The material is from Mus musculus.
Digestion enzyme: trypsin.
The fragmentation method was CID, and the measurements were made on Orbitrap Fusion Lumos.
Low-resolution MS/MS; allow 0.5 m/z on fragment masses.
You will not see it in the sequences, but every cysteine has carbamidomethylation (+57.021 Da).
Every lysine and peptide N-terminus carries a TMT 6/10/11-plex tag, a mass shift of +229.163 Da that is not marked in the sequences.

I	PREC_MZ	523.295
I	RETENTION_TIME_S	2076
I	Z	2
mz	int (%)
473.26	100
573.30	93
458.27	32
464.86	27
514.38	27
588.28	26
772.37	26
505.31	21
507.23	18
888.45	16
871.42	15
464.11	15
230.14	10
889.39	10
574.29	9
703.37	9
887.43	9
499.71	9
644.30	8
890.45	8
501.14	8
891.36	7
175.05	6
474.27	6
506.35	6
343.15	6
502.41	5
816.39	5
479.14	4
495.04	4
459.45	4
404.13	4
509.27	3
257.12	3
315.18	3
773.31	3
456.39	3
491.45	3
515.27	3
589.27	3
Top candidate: IDDAQVR [0.99]
Formula: C41[13C]4H77N12[15N]O15; Intensity explained: 65%; Species: Mus musculus; Order taken from the database: none
Peak assignments: 175.05 is y1+; 257.12 is y2-NH3+; 315.18 is a1+; 458.27 is b2+; 459.45 is b2+ M+1; 473.26 is y4+; 474.27 is y4+ M+1; 514.38 is p-H2O++; 573.30 is b3+; 574.29 is b3+ M+1; 588.28 is y5+; 589.27 is y5+ M+1; 644.30 is b4+; 703.37 is y6+; 772.37 is b5+; 773.31 is b5+ M+1; 871.42 is b6+